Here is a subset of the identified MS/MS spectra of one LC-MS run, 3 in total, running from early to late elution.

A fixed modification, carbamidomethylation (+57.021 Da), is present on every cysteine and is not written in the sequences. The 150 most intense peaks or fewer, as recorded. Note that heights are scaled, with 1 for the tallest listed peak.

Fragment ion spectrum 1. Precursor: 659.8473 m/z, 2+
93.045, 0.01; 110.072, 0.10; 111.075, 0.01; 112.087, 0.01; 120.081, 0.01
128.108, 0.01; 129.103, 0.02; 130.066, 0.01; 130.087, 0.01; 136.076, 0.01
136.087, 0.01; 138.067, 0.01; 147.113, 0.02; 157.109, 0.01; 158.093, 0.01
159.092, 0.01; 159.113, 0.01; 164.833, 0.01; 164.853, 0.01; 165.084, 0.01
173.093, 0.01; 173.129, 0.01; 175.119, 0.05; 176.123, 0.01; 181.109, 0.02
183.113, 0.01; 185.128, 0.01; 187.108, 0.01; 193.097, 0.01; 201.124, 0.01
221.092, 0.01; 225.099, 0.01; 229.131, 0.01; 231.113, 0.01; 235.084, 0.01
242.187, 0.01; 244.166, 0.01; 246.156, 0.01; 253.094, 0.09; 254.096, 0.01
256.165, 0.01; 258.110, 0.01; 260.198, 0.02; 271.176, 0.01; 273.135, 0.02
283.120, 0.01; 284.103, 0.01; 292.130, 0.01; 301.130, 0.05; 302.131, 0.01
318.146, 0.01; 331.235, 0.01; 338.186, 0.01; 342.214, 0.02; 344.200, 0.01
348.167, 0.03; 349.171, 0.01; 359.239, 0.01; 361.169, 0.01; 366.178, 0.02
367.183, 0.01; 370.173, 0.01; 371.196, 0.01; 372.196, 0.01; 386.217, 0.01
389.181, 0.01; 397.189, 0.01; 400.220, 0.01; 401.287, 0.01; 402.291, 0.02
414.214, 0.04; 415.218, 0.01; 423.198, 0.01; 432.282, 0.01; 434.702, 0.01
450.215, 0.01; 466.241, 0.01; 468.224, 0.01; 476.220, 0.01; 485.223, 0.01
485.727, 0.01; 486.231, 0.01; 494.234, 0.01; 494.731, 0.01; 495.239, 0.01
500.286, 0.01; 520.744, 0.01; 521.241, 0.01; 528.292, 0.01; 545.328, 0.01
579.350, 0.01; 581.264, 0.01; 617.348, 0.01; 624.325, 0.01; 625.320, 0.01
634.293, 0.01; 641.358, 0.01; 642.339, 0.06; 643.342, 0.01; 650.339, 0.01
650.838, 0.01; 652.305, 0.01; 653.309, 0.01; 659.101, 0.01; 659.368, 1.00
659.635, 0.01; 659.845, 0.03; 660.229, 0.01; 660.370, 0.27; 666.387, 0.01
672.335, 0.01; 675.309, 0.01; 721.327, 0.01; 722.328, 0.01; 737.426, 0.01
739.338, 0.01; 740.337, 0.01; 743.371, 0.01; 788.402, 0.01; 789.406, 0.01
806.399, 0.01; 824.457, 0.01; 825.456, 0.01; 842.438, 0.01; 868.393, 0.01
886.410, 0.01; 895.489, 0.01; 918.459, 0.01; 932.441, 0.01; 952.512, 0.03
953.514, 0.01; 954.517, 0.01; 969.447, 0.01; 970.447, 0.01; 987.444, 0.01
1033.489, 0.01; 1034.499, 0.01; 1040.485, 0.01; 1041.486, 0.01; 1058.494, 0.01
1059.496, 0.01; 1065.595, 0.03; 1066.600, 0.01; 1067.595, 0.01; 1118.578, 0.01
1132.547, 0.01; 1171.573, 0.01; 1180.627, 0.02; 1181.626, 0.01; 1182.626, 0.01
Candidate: HDIGASASFTALK isolated at M+1 (confident)
Monoisotopic mass: 1316.6725 Da; Protein match: LPS-assembly protein LptD central domain-containing protein (PBR_1820, D8DUR9); Position in protein: 486-498; Neutral mass: 1317.680 Da (M+1 peak); Order taken from the database: none
Peak identities: 110.07 imm H, 111.08 imm H isotope, 120.08 imm F, 129.10 y(1)-H2O+, 130.09 y(1)-NH3+, 147.11 y(1)+, 173.09 int. TA, 185.13 int. AL, 225.10 a(2)+, 235.08 b(2)-H2O+, 242.19 y(2)-H2O+, 253.09 b(2)+, 254.10 b(2)+ isotope, 260.20 y(2)+, 331.24 y(3)+, 338.19 a(3)+, 348.17 b(3)-H2O+, 349.17 b(3)-H2O+ isotope, 361.17 b(8)-H2O++, 366.18 b(3)+, 367.18 b(3)+ isotope, 370.17 b(8)++, 423.20 b(4)+, 432.28 y(4)+, 434.70 b(9)-H2O++, 466.24 a(5)+, 485.22 b(10)-H2O++, 485.73 b(10)-H2O++ isotope, 486.23 b(10)-H2O++ 2nd isotope, 494.23 b(5)+, 495.24 b(5)+ isotope, 520.74 b(11)-H2O++, 521.24 b(11)-H2O++ isotope, 579.35 y(5)+, 581.26 b(6)+, 634.29 b(7)-H2O+, 650.34 precursor-H2O++, 650.84 precursor-H2O++ isotope, 652.31 b(7)+, 653.31 b(7)+ isotope, 666.39 y(6)+, 721.33 b(8)-H2O+, 722.33 b(8)-H2O+ isotope, 737.43 y(7)+, 739.34 b(8)+, 740.34 b(8)+ isotope, 824.46 y(8)+, 825.46 y(8)+ isotope, 868.39 b(9)-H2O+, 886.41 b(9)+, 895.49 y(9)+, 952.51 y(10)+, 953.51 y(10)+ isotope, 954.52 y(10)+ 2nd isotope, 969.45 b(10)-H2O+, 970.45 b(10)-H2O+ isotope, 1040.49 b(11)-H2O+, 1041.49 b(11)-H2O+ isotope, 1058.49 b(11)+, 1059.50 b(11)+ isotope, 1065.60 y(11)+, 1066.60 y(11)+ isotope, 1067.60 y(11)+ 2nd isotope, 1171.57 b(12)+, 1180.63 y(12)+, 1181.63 y(12)+ isotope, 1182.63 y(12)+ 2nd isotope

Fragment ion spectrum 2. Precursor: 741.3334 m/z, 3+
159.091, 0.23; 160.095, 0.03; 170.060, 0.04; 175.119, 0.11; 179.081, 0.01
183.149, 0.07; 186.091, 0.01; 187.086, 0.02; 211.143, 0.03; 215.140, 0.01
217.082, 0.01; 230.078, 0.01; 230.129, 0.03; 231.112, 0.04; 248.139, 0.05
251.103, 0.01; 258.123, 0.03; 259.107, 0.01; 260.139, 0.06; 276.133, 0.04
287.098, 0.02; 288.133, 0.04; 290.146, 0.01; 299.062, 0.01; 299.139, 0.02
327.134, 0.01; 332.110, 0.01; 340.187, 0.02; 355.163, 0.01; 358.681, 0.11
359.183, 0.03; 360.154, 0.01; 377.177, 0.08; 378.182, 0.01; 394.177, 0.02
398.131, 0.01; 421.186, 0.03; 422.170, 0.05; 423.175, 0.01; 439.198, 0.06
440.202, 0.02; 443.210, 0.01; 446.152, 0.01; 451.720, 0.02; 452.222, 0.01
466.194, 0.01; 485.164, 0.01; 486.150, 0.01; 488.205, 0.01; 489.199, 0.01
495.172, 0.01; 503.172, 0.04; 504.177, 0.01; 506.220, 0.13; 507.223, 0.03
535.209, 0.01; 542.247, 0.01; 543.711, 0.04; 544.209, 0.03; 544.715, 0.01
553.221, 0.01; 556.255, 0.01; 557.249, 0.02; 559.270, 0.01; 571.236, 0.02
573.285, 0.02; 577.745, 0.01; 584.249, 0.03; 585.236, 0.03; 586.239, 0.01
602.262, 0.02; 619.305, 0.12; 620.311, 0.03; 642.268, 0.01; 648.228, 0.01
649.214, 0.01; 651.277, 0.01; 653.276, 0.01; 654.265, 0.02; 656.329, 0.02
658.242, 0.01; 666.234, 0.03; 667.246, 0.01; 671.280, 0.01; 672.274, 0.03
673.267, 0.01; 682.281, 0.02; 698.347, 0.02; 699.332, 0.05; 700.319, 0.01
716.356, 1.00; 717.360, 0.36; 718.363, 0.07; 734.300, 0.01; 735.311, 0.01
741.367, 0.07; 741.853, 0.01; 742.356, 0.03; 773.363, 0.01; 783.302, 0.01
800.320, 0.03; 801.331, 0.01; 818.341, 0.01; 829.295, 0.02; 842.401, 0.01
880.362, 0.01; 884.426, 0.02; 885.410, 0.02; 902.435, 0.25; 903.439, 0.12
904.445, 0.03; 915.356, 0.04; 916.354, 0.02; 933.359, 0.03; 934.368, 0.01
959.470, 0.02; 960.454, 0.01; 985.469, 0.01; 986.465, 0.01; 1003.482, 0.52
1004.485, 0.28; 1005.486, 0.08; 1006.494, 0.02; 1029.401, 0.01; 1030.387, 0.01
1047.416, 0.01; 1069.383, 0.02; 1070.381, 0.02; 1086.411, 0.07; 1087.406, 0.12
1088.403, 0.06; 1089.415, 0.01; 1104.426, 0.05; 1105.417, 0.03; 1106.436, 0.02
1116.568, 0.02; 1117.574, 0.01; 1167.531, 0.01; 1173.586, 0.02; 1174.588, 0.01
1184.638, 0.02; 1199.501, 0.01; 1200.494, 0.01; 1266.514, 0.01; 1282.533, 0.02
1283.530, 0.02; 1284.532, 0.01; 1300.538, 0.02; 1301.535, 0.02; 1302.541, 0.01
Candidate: QFYYSEDNGITWPIESDR isolated at M+2 (confident)
Monoisotopic mass: 2218.9807 Da; Protein match: BNR/Asp-box repeat domain protein (PBR_0538, D8DZS3); Position in protein: 354-371; Neutral mass: 2220.978 Da (M+2 peak); Order taken from the database: Q1-F2, S5-E6
Peak identities: 159.09 imm W, 160.10 imm W isotope, 175.12 y(1)+, 183.15 int. PI-CO, 211.14 int. PI, 215.14 int. IT, 217.08 int. SE, 230.08 int. DN, 248.14 a(2)+, 251.10 int. YS, 258.12 b(2)-H2O+, 259.11 b(2)-NH3+, 260.14 int. TW-CO, 276.13 b(2)+, 287.10 int. DNG, 288.13 int. TW, 290.15 y(2)+, 299.14 int. YY-CO, 327.13 int. YY, 332.11 int. SED, 340.19 int. PIE, 358.68 y(6)++, 359.18 y(6)++ isotope, 360.15 y(3)-NH3+, 377.18 y(3)+, 378.18 y(3)+ isotope, 421.19 b(3)-H2O+, 422.17 b(3)-NH3+, 423.18 b(3)-NH3+ isotope, 439.20 b(3)+, 440.20 b(3)+ isotope, 443.21 y(7)-NH3++, 446.15 int. SEDN, 451.72 y(7)++, 452.22 y(7)++ isotope, 488.21 y(4)-H2O+, 495.17 int. YSED, 506.22 y(4)+, 507.22 y(4)+ isotope, 542.25 int. PIESD, 584.25 b(4)-H2O+, 585.24 b(4)-NH3+, 586.24 b(4)-NH3+ isotope, 602.26 b(4)+, 619.31 y(5)+, 620.31 y(5)+ isotope, 671.28 b(5)-H2O+, 698.35 y(6)-H2O+, 699.33 y(6)-NH3+, 716.36 y(6)+, 717.36 y(6)+ isotope, 718.36 y(6)+ 2nd isotope, 800.32 b(6)-H2O+, 801.33 b(6)-H2O+ isotope, 818.34 b(6)+, 884.43 y(7)-H2O+, 885.41 y(7)-NH3+, 902.44 y(7)+, 903.44 y(7)+ isotope, 904.45 y(7)+ 2nd isotope, 915.36 b(7)-H2O+, 916.35 b(7)-H2O+ isotope, 933.36 b(7)+, 934.37 b(7)+ isotope, 985.47 y(8)-H2O+, 986.47 y(8)-NH3+, 1003.48 y(8)+, 1004.49 y(8)+ isotope, 1005.49 y(8)+ 2nd isotope, 1006.49 y(8)+ 3rd isotope, 1029.40 b(8)-H2O+, 1030.39 b(8)-NH3+, 1086.41 b(9)-H2O+, 1087.41 b(9)-NH3+, 1088.40 b(9)-NH3+ isotope, 1089.42 b(9)-NH3+ 2nd isotope, 1104.43 b(9)+, 1116.57 y(9)+, 1117.57 y(9)+ isotope, 1173.59 y(10)+, 1174.59 y(10)+ isotope, 1199.50 b(10)-H2O+, 1200.49 b(10)-H2O+ isotope, 1300.54 b(11)-H2O+, 1301.54 b(11)-H2O+ isotope, 1302.54 b(11)-H2O+ 2nd isotope

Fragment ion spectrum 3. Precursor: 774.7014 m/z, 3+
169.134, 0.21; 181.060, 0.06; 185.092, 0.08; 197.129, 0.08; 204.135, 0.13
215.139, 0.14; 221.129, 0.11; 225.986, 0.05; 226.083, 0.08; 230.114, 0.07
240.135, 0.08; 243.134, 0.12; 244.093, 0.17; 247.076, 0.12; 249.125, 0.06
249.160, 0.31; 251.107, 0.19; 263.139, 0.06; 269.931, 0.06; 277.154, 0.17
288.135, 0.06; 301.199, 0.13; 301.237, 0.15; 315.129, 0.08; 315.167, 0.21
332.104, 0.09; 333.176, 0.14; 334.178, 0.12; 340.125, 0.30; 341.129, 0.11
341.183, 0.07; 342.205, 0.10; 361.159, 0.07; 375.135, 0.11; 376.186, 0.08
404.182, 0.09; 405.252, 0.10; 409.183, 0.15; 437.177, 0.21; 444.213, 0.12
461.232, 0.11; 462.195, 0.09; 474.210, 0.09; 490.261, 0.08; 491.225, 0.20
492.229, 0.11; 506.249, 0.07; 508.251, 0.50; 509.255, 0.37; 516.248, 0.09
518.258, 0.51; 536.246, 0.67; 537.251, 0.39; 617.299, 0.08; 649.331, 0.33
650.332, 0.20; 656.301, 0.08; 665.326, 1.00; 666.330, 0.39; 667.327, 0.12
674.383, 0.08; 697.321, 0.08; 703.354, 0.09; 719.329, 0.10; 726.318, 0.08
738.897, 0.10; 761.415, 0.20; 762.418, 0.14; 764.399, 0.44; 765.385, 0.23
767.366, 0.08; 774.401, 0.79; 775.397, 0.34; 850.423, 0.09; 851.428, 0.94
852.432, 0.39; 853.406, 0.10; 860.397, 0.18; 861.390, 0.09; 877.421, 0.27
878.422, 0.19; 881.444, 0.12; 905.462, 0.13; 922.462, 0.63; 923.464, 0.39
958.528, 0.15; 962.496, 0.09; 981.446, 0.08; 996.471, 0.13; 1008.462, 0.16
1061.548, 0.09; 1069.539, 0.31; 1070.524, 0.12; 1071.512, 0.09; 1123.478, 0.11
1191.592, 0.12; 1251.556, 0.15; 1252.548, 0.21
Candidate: YIGVNCGIMDQFASVFGQEGK isolated at M+2 (confident)
Monoisotopic mass: 2319.0664 Da; Protein match: Galactokinase (galK, D8DYQ9); Position in protein: 162-182; Neutral mass: 2321.082 Da (M+2 peak); Order taken from the database: Y1-I2, G3-I8, G20-K21
Peak identities: 204.14 y(2)+, 244.09 int. DQ, 247.08 int. MD, 249.16 a(2)+, 277.15 b(2)+, 315.13 int. GQE, 315.17 y(3)-H2O+, 332.10 int. NCG, 333.18 y(3)+, 334.18 int. SVF, 375.14 int. MDQ, 444.21 y(4)-NH3+, 461.23 y(4)+, 462.20 int. DQFA, 518.26 y(5)+, 665.33 y(6)+, 666.33 y(6)+ isotope, 667.33 y(6)+ 2nd isotope, 764.40 y(7)+, 851.43 y(8)+, 852.43 y(8)+ isotope, 860.40 b(8)-NH3+, 877.42 b(8)+, 878.42 b(8)+ isotope, 922.46 y(9)+, 923.46 y(9)+ isotope, 1008.46 b(9)+, 1069.54 y(10)+, 1123.48 b(10)+, 1251.56 b(11)+, 1252.55 b(11)+ isotope

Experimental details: The analysed material came from Segatella baroniae B14. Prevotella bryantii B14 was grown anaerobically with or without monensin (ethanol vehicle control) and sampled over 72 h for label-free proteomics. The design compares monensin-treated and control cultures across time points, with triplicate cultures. Recorded for this sample: strain: B14; material: cells; medium: M2-B. The sample was digested using trypsin. The instrument in this experiment was Q Exactive HF; ions were fragmented by HCD.